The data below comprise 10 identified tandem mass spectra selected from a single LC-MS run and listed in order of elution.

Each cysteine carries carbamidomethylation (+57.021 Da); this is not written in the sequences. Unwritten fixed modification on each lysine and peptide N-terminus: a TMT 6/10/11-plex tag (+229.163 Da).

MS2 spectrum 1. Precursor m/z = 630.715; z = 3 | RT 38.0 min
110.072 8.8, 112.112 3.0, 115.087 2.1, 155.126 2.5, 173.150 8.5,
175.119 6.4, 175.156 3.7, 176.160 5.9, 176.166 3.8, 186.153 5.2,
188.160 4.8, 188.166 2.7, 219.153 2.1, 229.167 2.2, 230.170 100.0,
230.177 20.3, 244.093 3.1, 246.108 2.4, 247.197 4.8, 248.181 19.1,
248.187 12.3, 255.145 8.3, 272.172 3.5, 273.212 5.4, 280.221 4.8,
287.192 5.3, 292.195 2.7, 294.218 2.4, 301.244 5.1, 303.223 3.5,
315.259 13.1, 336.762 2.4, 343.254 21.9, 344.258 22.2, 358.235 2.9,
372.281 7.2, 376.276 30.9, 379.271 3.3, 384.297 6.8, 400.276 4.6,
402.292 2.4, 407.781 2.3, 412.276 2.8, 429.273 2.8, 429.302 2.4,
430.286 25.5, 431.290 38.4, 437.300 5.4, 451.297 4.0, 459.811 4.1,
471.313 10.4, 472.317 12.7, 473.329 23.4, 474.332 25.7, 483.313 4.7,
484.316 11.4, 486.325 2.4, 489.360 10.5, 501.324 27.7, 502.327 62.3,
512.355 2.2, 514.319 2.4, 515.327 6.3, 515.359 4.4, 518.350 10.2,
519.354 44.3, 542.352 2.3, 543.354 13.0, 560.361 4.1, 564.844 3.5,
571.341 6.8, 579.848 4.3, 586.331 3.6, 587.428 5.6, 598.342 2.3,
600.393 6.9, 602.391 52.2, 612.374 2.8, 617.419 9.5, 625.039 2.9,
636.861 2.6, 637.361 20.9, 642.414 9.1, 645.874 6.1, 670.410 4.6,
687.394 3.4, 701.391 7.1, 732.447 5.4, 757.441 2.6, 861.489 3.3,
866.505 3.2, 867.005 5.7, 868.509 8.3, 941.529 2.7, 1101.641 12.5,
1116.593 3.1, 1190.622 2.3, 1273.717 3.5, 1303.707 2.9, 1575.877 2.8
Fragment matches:
376.276,y1
489.360,y2
617.419,y3
732.447,y4
861.489,y5
1190.622,y9
1303.707,y10
587.428,b1
294.218,b1^2
379.271,b3^2
407.781,b4^2
451.297,b5^2
515.327,b6^2
579.848,b7^2
1273.717,b8
637.361,b8^2
701.391,b9^2
600.393,y3-NH3
571.341,b7-NH3^2
625.039,parent-NH3^3
230.170,cleaved tag
Suggested sequence: KLGGSQEDQIK - 90%

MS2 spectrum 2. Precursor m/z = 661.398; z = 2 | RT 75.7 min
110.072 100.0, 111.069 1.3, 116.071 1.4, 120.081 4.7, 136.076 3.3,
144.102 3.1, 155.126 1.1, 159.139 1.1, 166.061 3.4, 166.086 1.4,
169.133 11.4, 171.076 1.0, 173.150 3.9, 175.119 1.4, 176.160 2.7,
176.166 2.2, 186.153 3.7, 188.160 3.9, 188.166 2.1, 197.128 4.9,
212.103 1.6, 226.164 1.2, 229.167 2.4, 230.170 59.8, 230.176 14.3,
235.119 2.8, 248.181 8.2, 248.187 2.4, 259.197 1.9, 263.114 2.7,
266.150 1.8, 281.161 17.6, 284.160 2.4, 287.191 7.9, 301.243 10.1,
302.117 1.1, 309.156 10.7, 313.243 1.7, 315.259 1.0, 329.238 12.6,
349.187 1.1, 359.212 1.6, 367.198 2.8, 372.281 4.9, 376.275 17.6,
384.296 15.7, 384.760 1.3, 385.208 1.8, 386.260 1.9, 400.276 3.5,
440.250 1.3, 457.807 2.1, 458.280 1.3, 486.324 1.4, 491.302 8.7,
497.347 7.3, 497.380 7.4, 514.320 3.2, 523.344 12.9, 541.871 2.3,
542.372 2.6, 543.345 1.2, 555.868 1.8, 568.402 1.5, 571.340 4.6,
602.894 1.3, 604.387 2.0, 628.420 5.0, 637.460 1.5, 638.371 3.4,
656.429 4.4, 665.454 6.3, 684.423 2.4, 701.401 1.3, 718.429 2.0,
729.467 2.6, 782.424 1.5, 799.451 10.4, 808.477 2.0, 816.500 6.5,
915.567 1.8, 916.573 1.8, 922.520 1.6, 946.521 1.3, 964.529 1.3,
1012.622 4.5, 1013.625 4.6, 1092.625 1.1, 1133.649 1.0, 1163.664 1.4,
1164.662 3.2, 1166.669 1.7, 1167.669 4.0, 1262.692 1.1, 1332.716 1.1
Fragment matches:
376.275,y1
523.344,y2
638.371,y3
808.477,y5
922.520,y6
287.191,b1
400.276,b2
514.320,b3
571.340,b4
684.423,b5
799.451,b6
946.521,b7
782.424,b6-NH3
259.197,a1
372.281,a2
486.324,a3
543.345,a4
656.429,a5
120.081,immonium F
230.170,cleaved tag
Suggested sequence: GINGIDFK - 99%

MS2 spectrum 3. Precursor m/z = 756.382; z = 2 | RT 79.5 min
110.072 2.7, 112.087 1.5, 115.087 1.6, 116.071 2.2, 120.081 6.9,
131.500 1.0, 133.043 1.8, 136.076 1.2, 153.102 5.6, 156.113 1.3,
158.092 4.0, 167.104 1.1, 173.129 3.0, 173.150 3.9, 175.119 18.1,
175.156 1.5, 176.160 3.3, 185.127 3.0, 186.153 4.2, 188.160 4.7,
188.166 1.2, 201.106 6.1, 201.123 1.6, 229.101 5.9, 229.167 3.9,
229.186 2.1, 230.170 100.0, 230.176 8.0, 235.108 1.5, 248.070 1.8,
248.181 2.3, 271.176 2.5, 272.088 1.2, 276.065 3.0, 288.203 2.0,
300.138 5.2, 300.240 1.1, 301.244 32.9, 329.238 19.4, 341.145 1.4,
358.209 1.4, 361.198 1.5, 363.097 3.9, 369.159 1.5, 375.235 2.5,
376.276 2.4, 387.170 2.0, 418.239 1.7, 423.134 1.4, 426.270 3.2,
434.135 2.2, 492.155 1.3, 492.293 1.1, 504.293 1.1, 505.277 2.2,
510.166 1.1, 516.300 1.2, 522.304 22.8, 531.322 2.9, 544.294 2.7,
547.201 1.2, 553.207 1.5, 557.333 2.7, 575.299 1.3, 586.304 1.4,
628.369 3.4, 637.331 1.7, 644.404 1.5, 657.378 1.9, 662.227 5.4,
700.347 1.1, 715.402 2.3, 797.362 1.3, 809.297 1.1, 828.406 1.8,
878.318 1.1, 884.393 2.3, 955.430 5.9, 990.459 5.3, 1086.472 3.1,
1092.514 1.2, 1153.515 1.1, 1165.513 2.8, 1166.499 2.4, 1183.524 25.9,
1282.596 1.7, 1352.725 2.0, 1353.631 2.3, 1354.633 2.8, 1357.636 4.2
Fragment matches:
175.119,y1
288.203,y2
375.235,y3
522.304,y4
637.331,y5
797.362,y6
884.393,y7
955.430,y8
1086.472,y9
1183.524,y10
329.238,b1
557.333,b3
628.369,b4
715.402,b5
990.459,b7
158.092,y1-NH3
271.176,y2-NH3
358.209,y3-NH3
504.293,y4-H2O
505.277,y4-NH3
1165.513,y10-H2O
1166.499,y10-NH3
301.244,a1
173.129,int(SI-CO)
201.106,int(PM-CO)
201.123,int(SI)
229.101,int(PM)
235.108,int(FS)
248.070,int(SC)
276.065,int(CD)
300.138,int(PMA)
363.097,int(SCD)
387.170,int(PMAS)
423.134,int(CDF)
434.135,int(ASCD)
510.166,int(SCDF)
547.201,int(PMASC)
662.227,int(PMASCD)
112.087,immonium R-NH3
120.081,immonium F
133.043,immonium C(cam)
230.170,cleaved tag
Suggested sequence: VPMASCDFSIR - 99%

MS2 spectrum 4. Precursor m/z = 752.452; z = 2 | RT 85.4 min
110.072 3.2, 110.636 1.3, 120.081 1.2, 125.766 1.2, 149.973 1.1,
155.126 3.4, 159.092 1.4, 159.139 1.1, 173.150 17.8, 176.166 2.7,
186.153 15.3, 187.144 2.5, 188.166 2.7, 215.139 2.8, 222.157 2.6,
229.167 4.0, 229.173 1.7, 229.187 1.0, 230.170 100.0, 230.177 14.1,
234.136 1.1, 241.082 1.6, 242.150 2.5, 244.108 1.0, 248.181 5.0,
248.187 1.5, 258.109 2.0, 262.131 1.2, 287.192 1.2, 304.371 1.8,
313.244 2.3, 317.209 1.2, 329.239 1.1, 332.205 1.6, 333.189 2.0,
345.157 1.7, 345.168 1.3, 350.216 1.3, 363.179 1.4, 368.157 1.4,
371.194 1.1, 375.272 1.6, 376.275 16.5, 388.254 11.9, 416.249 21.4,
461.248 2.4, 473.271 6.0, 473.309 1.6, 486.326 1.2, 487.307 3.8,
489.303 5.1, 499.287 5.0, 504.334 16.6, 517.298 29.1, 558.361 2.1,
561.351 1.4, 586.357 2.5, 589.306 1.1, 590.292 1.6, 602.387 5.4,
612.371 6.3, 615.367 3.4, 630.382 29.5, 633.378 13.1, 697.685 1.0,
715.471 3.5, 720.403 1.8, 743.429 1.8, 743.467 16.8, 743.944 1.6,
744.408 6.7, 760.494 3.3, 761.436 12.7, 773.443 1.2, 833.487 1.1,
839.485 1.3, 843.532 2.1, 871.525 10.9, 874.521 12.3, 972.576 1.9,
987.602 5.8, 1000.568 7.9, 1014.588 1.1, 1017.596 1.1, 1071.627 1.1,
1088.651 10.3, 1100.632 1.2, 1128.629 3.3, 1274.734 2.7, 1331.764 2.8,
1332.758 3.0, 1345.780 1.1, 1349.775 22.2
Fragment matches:
376.275,y1
504.334,y2
633.378,y3
761.436,y4
874.521,y5
987.602,y6
1088.651,y7
416.249,b1
517.298,b2
630.382,b3
743.467,b4
871.525,b5
1000.568,b6
1128.629,b7
486.326,y2-H2O
487.307,y2-NH3
615.367,y3-H2O
743.429,y4-H2O
744.408,y4-NH3
1071.627,y7-NH3
499.287,b2-H2O
612.371,b3-H2O
388.254,a1
489.303,a2
602.387,a3
715.471,a4
843.532,a5
972.576,a6
1100.632,a7
743.944,parent-NH3^2
187.144,int(TL-CO)
215.139,int(TL)
242.150,int(LQ)
258.109,int(QE)
371.194,int(LQE)
159.092,immonium W
230.170,cleaved tag
Suggested sequence: WTLLQEQK - 99%

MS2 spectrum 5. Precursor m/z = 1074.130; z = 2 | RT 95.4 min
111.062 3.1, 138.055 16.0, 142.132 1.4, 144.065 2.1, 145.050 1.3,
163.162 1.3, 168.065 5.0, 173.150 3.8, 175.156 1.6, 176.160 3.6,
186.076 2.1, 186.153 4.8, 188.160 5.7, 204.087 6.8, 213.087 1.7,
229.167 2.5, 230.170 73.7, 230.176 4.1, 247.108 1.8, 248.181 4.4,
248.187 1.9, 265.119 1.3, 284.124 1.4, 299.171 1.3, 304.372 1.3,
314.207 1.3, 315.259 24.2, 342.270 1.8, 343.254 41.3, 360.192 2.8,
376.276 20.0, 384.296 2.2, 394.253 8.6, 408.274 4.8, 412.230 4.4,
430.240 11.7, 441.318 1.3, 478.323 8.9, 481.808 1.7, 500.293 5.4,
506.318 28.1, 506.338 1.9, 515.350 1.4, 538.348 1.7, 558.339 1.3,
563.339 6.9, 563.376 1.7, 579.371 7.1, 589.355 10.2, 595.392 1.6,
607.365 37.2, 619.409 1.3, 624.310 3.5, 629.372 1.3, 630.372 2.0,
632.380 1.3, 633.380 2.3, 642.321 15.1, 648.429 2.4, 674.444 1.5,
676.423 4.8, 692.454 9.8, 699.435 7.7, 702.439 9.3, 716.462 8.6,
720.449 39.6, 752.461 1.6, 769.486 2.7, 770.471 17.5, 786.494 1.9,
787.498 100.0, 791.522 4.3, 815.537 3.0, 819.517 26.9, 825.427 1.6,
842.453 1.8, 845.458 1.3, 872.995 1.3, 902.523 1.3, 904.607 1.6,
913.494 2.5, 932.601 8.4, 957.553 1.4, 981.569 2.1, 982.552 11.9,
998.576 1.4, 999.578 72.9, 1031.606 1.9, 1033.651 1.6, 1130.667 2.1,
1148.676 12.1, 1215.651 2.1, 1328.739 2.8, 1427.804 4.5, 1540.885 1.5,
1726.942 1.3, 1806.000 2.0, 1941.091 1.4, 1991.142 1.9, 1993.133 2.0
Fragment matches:
376.276,y1
619.409,y3
716.462,y4
787.498,y5
902.523,y6
999.578,y7
500.293,y7^2
1215.651,y9
1328.739,y10
1427.804,y11
1540.885,y12
343.254,b1
506.318,b2
607.365,b3
720.449,b4
819.517,b5
932.601,b6
1033.651,b7
1148.676,b8
515.350,y2-NH3
699.435,y4-NH3
769.486,y5-H2O
770.471,y5-NH3
981.569,y7-H2O
982.552,y7-NH3
589.355,b3-H2O
702.439,b4-H2O
1130.667,b8-H2O
315.259,a1
478.323,a2
579.371,a3
692.454,a4
791.522,a5
904.607,a6
213.087,int(DP)
247.108,int(YT-H2O)
265.119,int(YT)
284.124,int(PDA)
314.207,int(TLV)
412.230,int(APSR)
624.310,int(PDAPSR)
230.170,cleaved tag
Suggested sequence: LYTLVLTDPDAPSRK - 99%

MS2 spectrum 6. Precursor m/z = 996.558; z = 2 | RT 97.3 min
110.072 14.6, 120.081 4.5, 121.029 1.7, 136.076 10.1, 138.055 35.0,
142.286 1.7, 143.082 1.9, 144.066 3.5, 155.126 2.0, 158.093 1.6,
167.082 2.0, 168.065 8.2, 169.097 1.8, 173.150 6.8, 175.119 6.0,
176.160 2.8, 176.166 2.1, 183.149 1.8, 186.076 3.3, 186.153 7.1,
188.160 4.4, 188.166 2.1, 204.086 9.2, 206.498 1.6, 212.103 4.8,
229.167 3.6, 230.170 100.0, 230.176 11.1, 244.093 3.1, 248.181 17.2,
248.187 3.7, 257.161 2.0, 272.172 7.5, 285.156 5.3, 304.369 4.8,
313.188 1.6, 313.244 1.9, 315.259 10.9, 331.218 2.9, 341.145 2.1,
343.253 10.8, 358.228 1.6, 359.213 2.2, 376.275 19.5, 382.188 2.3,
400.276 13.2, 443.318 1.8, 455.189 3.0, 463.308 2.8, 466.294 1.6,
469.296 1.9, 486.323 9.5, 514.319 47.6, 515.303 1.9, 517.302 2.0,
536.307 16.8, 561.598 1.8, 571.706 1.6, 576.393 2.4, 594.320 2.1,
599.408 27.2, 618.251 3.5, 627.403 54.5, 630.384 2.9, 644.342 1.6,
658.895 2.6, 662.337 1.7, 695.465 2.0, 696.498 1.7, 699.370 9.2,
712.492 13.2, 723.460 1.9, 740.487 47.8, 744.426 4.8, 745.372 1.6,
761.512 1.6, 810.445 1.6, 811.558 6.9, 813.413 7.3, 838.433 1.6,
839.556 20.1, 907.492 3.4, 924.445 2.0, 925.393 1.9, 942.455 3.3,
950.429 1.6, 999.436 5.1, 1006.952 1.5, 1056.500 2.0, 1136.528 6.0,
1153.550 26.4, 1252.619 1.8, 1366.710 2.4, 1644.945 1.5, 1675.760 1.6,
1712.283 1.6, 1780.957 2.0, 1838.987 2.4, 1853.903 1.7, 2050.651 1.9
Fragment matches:
376.275,y1
536.307,y2
699.370,y3
813.413,y4
942.455,y5
1056.500,y6
1153.550,y7
1252.619,y8
343.253,b1
400.276,b2
514.319,b3
627.403,b4
740.487,b5
839.556,b6
924.445,y5-H2O
1136.528,y7-NH3
723.460,b5-NH3
315.259,a1
486.323,a3
599.408,a4
712.492,a5
811.558,a6
212.103,int(PN)
244.093,int(NE)
285.156,int(GNL)
341.145,int(PNE)
455.189,int(PNEN)
618.251,int(PNENY)
136.076,immonium Y
230.170,cleaved tag
Suggested sequence: IGNLLVPNENYCK - 99%

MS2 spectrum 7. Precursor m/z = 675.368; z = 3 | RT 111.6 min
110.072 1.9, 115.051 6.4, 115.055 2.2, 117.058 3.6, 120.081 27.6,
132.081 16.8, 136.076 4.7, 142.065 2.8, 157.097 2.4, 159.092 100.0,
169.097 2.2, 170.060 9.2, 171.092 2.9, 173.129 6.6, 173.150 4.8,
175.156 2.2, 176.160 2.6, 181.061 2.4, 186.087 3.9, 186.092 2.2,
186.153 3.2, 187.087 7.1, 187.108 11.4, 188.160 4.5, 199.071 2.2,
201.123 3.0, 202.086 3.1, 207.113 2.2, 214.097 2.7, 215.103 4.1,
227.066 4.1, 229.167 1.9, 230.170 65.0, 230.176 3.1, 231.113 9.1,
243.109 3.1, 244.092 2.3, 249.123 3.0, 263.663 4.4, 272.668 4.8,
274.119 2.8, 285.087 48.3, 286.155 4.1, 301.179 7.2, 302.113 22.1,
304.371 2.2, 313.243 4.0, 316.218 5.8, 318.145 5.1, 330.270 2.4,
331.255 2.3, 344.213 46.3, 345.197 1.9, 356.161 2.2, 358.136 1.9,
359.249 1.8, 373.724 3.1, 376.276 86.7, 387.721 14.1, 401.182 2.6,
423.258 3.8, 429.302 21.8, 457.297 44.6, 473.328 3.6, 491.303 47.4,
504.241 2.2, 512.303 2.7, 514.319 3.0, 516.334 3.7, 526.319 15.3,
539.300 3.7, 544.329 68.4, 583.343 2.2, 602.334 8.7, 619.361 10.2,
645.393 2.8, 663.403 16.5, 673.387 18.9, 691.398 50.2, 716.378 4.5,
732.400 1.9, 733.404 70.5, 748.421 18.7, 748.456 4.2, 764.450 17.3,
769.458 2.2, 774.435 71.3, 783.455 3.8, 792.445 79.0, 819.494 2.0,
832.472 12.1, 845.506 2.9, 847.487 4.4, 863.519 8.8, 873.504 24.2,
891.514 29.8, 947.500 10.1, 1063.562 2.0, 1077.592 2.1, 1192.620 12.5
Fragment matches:
376.276,y1
491.303,y2
619.361,y3
733.404,y5
832.472,y6
947.500,y7
344.213,b1
457.297,b2
544.329,b3
691.398,b4
792.445,b5
891.514,b6
1077.592,b7
1192.620,b8
359.249,y1-NH3
602.334,y3-NH3
301.179,y3-H2O^2
716.378,y5-NH3
526.319,b3-H2O
673.387,b4-H2O
774.435,b5-H2O
873.504,b6-H2O
316.218,a1
429.302,a2
516.334,a3
663.403,a4
764.450,a5
863.519,a6
115.051,int(GG)
157.097,int(VG)
173.129,int(IS-CO)
186.087,int(GQ)
187.108,int(DV-CO)
201.123,int(IS)
215.103,int(DV)
231.113,int(FT-H2O)
243.109,int(GGQ)
244.092,int(QD)
249.123,int(FT)
274.119,int(WD-CO)
286.155,int(VW)
302.113,int(WD)
358.136,int(GGQD)
401.182,int(VWD)
120.081,immonium F
159.092,immonium W
230.170,cleaved tag
Suggested sequence: NISFTVWDVGGQDK - 99%

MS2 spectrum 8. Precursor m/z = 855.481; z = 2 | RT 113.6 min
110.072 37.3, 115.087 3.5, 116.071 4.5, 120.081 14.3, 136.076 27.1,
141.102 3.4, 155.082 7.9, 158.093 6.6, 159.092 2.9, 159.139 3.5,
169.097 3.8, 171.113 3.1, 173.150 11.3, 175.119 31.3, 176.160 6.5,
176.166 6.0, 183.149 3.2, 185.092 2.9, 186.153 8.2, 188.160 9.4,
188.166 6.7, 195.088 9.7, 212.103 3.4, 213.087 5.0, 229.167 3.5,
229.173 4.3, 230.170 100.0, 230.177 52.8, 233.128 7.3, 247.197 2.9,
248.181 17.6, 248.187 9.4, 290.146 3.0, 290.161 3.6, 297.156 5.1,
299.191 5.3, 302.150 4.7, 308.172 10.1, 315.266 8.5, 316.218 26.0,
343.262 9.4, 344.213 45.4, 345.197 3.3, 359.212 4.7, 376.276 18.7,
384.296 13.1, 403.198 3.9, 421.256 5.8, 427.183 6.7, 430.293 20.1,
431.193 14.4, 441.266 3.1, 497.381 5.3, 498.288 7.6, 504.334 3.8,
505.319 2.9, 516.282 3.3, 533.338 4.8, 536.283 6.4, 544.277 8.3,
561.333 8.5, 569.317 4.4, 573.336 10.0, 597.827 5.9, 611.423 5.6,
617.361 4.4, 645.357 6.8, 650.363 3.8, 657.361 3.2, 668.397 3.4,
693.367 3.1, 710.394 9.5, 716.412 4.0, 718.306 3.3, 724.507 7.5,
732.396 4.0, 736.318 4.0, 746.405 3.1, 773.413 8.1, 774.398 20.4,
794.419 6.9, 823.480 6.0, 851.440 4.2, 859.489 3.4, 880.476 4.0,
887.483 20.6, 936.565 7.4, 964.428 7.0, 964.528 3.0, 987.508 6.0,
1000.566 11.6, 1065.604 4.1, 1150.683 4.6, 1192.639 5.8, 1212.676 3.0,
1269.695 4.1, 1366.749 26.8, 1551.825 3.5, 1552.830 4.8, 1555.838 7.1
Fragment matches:
175.119,y1
290.146,y2
573.336,y5
710.394,y6
823.480,y7
936.565,y8
1065.604,y9
1212.676,y10
1269.695,y11
1366.749,y12
344.213,b1
441.266,b2
498.288,b3
645.357,b4
774.398,b5
887.483,b6
1000.566,b7
569.317,b8^2
597.827,b9^2
158.093,y1-NH3
693.367,y6-NH3
316.218,a1
617.361,a4
746.405,a5
859.489,a6
302.150,int(PGF)
308.172,int(IHG)
421.256,int(IIHG)
431.193,int(PGFE)
544.277,int(PGFEI)
657.361,int(PGFEII)
110.072,immonium H
120.081,immonium F
230.170,cleaved tag
Suggested sequence: NPGFEIIHGLLDR - 99%

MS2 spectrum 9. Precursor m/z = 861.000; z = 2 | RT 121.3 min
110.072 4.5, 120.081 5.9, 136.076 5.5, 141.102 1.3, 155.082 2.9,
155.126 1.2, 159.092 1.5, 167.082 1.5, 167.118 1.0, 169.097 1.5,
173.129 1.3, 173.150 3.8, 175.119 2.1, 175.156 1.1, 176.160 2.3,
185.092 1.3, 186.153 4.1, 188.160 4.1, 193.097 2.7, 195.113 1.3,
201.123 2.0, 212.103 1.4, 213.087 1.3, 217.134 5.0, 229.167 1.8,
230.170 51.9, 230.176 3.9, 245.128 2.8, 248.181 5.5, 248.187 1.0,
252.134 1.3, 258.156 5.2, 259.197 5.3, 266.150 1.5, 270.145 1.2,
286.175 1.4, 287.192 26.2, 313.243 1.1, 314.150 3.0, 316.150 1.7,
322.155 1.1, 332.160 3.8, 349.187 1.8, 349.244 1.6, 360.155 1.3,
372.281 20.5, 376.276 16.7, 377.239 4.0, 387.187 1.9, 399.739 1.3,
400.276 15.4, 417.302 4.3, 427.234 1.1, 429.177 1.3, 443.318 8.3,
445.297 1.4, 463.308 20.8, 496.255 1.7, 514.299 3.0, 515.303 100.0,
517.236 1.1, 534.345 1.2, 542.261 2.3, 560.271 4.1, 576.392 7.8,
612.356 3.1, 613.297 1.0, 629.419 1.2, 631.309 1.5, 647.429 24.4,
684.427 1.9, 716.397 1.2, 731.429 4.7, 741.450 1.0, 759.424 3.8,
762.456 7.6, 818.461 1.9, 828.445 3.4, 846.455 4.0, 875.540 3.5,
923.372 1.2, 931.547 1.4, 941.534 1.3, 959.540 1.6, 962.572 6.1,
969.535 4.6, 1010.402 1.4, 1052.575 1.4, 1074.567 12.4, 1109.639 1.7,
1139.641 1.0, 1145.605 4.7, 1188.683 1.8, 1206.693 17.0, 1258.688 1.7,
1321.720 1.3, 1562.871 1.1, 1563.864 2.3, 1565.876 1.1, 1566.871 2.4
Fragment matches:
376.276,y1
463.308,y2
576.392,y3
647.429,y4
762.456,y5
875.540,y6
962.572,y7
1109.639,y8
1206.693,y9
1321.720,y10
287.192,b1
400.276,b2
515.303,b3
612.356,b4
759.424,b5
846.455,b6
959.540,b7
1074.567,b8
1145.605,b9
1258.688,b10
445.297,y2-H2O
629.419,y4-H2O
1188.683,y9-H2O
828.445,b6-H2O
941.534,b7-H2O
259.197,a1
372.281,a2
731.429,a5
818.461,a6
931.547,a7
173.129,int(SL-CO)
185.092,int(DP-CO)
201.123,int(SL)
213.087,int(DP)
217.134,int(PF-CO)
245.128,int(PF)
314.150,int(PFS-H2O)
316.150,int(SLD)
332.160,int(PFS)
360.155,int(DPF)
387.187,int(SLDA)
560.271,int(PFSLD)
631.309,int(PFSLDA)
120.081,immonium F
230.170,cleaved tag
Suggested sequence: GIDPFSLDALSK - 99%

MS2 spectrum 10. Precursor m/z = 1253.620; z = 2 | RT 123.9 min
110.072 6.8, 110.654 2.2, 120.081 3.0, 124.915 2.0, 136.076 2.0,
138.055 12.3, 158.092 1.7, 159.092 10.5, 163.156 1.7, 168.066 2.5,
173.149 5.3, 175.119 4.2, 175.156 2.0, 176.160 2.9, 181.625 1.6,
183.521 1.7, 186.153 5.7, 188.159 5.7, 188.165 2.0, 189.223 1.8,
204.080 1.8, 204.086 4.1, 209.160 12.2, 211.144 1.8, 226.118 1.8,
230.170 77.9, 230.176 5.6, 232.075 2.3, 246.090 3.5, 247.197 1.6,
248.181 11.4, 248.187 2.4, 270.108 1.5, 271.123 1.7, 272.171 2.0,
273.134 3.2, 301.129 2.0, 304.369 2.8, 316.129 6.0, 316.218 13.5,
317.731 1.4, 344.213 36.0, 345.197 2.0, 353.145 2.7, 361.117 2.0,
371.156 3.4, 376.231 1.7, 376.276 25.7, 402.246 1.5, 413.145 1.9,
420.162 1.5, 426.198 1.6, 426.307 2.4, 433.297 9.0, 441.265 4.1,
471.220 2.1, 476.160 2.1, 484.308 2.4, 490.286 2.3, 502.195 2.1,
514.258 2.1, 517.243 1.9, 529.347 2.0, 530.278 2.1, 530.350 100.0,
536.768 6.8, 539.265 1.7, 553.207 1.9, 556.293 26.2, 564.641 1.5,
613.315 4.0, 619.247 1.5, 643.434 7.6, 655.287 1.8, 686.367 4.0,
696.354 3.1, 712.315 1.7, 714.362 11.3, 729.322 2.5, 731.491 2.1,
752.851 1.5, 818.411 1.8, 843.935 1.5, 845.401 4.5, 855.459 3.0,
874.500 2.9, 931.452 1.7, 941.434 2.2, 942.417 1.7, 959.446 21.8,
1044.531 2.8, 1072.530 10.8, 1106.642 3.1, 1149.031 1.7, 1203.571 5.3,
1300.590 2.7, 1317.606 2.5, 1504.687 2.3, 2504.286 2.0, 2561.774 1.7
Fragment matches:
376.276,y1
433.297,y2
530.350,y3
643.434,y4
874.500,y6
344.213,b1
441.265,b2
556.293,b3
613.315,b4
714.362,b5
845.401,b6
959.446,b7
1072.530,b8
1203.571,b9
1317.606,b10
539.265,b3-NH3
696.354,b5-H2O
941.434,b7-H2O
942.417,b7-NH3
1300.590,b10-NH3
316.218,a1
686.367,a5
931.452,a7
1044.531,a8
204.080,int(CA-CO)
211.144,int(IP)
232.075,int(CA)
246.090,int(MN)
270.108,int(PDG)
273.134,int(NW-CO)
301.129,int(NW)
316.129,int(WE)
361.117,int(ECA)
371.156,int(PDGT)
476.160,int(WEC)
502.195,int(PDGTM)
159.092,immonium W
230.170,cleaved tag
Suggested sequence: NPDGTMNLMNWECAIPGK - 99%

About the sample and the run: Source species: Homo sapiens. Experimental condition: run type: fraction series; material: cells; fraction: 6. Digestion enzyme: trypsin. Spectra were acquired by HCD fragmentation; the instrument was Q Exactive HF.